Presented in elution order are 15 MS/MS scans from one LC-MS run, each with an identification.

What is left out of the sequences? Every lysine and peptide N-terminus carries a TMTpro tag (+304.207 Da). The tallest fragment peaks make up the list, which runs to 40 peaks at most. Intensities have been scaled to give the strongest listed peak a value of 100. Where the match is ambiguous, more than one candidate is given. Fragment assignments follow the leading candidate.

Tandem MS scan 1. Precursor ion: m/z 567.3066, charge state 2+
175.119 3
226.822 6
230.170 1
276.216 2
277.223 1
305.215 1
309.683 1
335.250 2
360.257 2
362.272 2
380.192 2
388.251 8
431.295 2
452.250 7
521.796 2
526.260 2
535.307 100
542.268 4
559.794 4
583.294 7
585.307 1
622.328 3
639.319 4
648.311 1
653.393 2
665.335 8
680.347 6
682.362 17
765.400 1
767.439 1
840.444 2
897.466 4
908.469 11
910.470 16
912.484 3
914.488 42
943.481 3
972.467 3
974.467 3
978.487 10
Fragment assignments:
mz,ion
175.119,y1
585.307,y5
682.362,y6
452.250,b1
665.335,y6-NH3
653.393,b4-CH4SO
767.439,b5-CH4SO
535.307,precursor-CH4SO^2+
305.215,tag ion
Call: M[Oxidation]PPANQR
Conf.: high

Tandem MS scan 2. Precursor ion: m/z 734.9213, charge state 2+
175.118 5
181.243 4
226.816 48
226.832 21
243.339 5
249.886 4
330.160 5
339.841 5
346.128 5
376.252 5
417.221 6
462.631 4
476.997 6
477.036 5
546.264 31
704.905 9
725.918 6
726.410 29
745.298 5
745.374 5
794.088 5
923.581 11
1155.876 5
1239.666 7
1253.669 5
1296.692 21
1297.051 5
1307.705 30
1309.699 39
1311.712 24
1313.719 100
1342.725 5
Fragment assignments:
mz,ion
175.118,y1
417.221,y3
546.264,y4
376.252,b1
923.581,b3
725.918,precursor-H2O^2+
726.410,precursor-NH3^2+
Call: AKDENQR
Conf.: high

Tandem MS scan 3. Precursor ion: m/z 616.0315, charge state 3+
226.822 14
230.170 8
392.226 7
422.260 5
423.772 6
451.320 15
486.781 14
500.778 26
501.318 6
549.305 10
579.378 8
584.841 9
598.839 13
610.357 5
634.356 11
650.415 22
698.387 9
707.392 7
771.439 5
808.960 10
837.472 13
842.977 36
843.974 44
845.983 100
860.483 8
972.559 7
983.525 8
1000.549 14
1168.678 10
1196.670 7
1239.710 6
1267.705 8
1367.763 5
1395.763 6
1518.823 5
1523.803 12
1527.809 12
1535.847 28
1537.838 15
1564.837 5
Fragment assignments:
mz,ion
451.320,y1
579.378,y2
650.415,y3
423.772,y5^2+
1000.549,b7
500.778,b7^2+
549.305,b8^2+
1196.670,b9
598.839,b9^2+
1267.705,b10
634.356,b10^2+
1395.763,b11
698.387,b11^2+
392.226,b5-NH3^2+
983.525,b7-NH3
972.559,a7
1168.678,a9
1239.710,a10
1367.763,a11
610.357,precursor-NH3^3+
Call: GRPGQAEPVAQK
Conf.: high

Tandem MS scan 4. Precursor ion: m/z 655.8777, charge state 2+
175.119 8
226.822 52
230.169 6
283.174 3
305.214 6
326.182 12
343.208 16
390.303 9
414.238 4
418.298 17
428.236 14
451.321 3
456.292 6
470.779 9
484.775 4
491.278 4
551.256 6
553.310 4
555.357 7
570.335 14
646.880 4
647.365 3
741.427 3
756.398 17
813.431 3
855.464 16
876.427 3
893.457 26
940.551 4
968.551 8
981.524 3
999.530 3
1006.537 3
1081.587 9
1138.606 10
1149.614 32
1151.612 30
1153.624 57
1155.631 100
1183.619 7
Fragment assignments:
mz,ion
175.119,y1
343.208,y3
456.292,y4
570.335,y5
756.398,y7
893.457,y8
418.298,b1
555.357,b2
741.427,b4
855.464,b5
428.236,b5^2+
968.551,b6
484.775,b6^2+
326.182,y3-NH3
553.310,y5-NH3
876.427,y8-NH3
390.303,a1
940.551,a6
647.365,precursor-NH3^2+
305.214,tag ion
Call: LHGENIPAR
Conf.: very high

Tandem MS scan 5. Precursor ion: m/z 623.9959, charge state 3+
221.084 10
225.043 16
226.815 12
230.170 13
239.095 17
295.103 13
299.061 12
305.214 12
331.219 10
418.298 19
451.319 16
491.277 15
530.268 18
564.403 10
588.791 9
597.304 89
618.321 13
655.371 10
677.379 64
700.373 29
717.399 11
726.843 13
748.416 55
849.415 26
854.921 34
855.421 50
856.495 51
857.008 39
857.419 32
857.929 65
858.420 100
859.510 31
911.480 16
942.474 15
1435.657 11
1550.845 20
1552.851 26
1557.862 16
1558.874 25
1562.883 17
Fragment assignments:
mz,ion
331.219,y2
717.399,y6
597.304,y10^2+
726.843,y13^2+
418.298,b1
677.379,b4
748.416,b5
911.480,b6
530.268,y4-NH3
700.373,y6-NH3
942.474,y8-NH3
588.791,y10-NH3^2+
1435.657,y13-NH3
618.321,precursor-NH3^3+
305.214,tag ion
Call: IGSDAYNQGLSERR
Conf.: high

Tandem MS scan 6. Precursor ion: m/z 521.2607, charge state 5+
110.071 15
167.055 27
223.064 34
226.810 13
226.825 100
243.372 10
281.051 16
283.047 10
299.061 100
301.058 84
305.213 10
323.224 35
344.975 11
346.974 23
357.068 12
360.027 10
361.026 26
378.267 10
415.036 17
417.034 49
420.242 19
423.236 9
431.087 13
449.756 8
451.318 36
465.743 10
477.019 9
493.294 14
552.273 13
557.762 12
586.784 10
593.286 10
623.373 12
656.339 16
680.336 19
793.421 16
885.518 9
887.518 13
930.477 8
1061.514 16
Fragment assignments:
mz,ion
423.236,y3
552.273,y4
680.336,y5
793.421,y6
930.477,y7
465.743,y7^2+
1061.514,y8
586.784,y9-NH3^2+
110.071,Imm-H
305.213,tag ion
Call: NAGTGQDNLTHQMHLQETFR
Conf.: high

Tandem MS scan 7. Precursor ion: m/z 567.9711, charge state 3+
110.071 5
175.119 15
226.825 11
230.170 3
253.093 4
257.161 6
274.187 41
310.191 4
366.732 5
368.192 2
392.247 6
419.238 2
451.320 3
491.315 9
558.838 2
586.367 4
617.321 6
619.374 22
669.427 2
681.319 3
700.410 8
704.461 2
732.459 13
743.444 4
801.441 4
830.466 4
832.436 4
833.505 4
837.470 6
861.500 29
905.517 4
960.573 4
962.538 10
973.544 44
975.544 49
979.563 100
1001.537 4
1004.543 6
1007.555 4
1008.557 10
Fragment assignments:
mz,ion
175.119,y1
274.187,y2
586.367,y5
700.410,y6
837.470,y7
419.238,y7^2+
681.319,b3
257.161,y2-NH3
617.321,y11-NH3^2+
801.441,b5-CH4SO
110.071,Imm-H
Call: M[Oxidation]NDIAHNLAQVR
Conf.: very high
Likely interfering peptide: SVQIEVR, 2+, precursor 567.84. Ions: b2 491.315, b3 619.374, b4 732.459, y6 743.444, b5 861.500, b6 960.573

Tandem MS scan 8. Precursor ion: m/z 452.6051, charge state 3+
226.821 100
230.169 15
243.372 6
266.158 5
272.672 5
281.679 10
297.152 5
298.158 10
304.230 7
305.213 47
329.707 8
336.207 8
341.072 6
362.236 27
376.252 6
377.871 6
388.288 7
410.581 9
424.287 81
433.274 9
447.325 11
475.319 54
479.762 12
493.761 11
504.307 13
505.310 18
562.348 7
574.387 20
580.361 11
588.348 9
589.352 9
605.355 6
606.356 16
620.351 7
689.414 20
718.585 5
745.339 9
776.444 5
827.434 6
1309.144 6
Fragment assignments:
mz,ion
580.361,y2
362.236,b1
475.319,b2
574.387,b3
689.414,b4
776.444,b5
562.348,y2-H2O
281.679,y2-H2O^2+
447.325,a2
305.213,tag ion
Call: GLVDSEK
Conf.: high

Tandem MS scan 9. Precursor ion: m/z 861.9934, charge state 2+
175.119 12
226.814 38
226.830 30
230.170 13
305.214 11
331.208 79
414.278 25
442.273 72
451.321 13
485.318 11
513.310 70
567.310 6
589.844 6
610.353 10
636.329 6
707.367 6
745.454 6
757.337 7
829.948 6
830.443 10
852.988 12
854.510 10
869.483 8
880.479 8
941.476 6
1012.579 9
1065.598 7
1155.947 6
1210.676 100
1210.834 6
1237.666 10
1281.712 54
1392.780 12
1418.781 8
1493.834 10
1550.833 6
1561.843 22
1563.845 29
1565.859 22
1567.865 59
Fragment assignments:
mz,ion
175.119,y1
331.208,y3
854.510,y8
1012.579,y10
1210.676,y12
1281.712,y13
442.273,b1
513.310,b2
869.483,b6
1065.598,b8
589.844,b9^2+
1392.780,b11
414.278,a1
485.318,a2
852.988,precursor-H2O^2+
305.214,tag ion
Call: HAPTGTPVLVDGVR
Conf.: very high

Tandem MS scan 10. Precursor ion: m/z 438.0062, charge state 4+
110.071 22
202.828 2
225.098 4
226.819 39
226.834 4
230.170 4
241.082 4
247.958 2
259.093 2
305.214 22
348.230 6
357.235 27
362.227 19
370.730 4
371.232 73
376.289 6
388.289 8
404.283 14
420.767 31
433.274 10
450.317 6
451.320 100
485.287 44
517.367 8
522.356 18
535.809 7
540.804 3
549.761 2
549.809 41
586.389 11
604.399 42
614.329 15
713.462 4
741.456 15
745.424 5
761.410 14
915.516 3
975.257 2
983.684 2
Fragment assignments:
mz,ion
451.320,y1
522.356,y2
404.283,b1
517.367,b2
604.399,b3
741.456,b4
371.232,b4^2+
420.767,b5^2+
485.287,b6^2+
549.809,b7^2+
614.329,b8^2+
586.389,b3-H2O
362.227,b4-H2O^2+
540.804,b7-H2O^2+
376.289,a1
713.462,a4
225.098,int SH
241.082,int EE-H2O
259.093,int EE
110.071,Imm-H
305.214,tag ion
Call: VISHVEEEAK
Conf.: very high

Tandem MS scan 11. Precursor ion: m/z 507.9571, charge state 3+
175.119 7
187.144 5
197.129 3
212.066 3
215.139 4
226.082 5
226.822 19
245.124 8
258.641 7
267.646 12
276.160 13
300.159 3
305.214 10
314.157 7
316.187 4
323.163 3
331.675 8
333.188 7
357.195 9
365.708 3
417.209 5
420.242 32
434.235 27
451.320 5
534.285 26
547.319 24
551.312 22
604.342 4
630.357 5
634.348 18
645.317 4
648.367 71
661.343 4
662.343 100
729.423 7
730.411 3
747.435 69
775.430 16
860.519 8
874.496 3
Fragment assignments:
mz,ion
175.119,y1
333.188,y3
434.235,y4
547.319,y5
648.367,y6
747.435,y7
860.519,y8
420.242,b1
534.285,b2
662.343,b3
775.430,b4
874.496,b5
245.124,y2-NH3
417.209,y4-NH3
630.357,y6-H2O
729.423,y7-H2O
730.411,y7-NH3
365.708,y7-NH3^2+
645.317,b3-NH3
634.348,a3
187.144,int TL-CO
197.129,int TL-H2O
215.139,int TL
316.187,int TLT
305.214,tag ion
Call: DNQIVTLTASR
Conf.: very high

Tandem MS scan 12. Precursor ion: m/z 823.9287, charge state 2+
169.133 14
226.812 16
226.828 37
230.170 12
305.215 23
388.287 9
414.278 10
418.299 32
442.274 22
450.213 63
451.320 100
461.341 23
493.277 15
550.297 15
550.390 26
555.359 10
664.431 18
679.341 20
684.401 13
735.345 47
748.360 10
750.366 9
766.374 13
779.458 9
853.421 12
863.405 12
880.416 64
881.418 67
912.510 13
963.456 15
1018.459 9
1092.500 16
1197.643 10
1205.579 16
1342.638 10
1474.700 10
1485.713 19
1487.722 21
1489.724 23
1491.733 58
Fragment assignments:
mz,ion
450.213,y4
735.345,y7
963.456,y9
1092.500,y10
1205.579,y11
442.274,b1
555.359,b2
684.401,b3
912.510,b5
1197.643,b8
414.278,a1
305.215,tag ion
Call: HIEIDLGDSGMR
Conf.: high

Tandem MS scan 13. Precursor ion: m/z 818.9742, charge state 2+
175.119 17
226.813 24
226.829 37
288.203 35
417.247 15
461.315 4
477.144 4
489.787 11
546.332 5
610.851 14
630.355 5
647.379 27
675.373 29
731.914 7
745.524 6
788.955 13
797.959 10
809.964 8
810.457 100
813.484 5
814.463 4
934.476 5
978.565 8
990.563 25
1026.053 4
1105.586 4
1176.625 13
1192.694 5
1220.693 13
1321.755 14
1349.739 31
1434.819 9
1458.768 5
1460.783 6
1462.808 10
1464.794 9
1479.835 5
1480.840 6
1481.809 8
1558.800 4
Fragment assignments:
mz,ion
175.119,y1
288.203,y2
417.247,y3
990.563,y8
1105.586,y9
1176.625,y10
461.315,b1
647.379,b3
978.565,b6
489.787,b6^2+
546.332,b7^2+
1220.693,b8
610.851,b8^2+
1349.739,b9
675.373,b9^2+
731.914,b10^2+
630.355,b3-NH3
813.484,b5-H2O
1192.694,a8
809.964,precursor-H2O^2+
810.457,precursor-NH3^2+
Call: RADAIFIEELR
Conf.: very high

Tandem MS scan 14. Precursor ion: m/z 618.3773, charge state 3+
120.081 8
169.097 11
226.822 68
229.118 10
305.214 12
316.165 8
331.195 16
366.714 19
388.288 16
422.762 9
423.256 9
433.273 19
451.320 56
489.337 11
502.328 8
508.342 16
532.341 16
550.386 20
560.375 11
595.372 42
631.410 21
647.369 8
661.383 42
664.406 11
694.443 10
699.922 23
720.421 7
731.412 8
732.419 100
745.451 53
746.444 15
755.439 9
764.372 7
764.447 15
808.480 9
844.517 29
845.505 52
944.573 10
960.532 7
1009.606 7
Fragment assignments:
mz,ion
451.320,y1
508.342,y2
595.372,y3
694.443,y4
1009.606,y7
647.369,y10^2+
489.337,b2
560.375,b3
631.410,b4
745.451,b5
844.517,b6
316.165,int PAF
120.081,Imm-F
305.214,tag ion
Call: IAAANVPAFVSGK
Conf.: very high
Likely interfering peptide: QVEALVEASKEEVK, 4+, precursor 618.62. Ions: b2 532.341, y2 550.386, b3 661.383, b4 732.419, b5 845.505, b6 944.573

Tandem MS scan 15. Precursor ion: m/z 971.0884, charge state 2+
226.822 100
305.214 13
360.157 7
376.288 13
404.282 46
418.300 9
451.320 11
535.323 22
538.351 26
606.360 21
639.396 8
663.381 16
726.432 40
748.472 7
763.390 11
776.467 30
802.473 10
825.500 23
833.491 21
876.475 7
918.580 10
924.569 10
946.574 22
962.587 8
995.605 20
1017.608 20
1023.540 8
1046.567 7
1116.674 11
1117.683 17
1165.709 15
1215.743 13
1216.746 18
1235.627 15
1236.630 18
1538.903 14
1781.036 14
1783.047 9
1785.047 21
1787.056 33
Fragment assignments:
mz,ion
451.320,y1
538.351,y2
639.396,y3
726.432,y4
825.500,y5
924.569,y6
995.605,y7
1165.709,y9
404.282,b1
535.323,b2
606.360,b3
663.381,b4
776.467,b5
833.491,b6
946.574,b7
1017.608,b8
1116.674,b9
1215.743,b10
376.288,a1
748.472,a5
918.580,a7
305.214,tag ion
1216.746,b10 M+1
Call: VMAGLGIAVVSTSK
Conf.: very high

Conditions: The peptides come from proteins digested with trypsin. MS used: Orbitrap Fusion Lumos.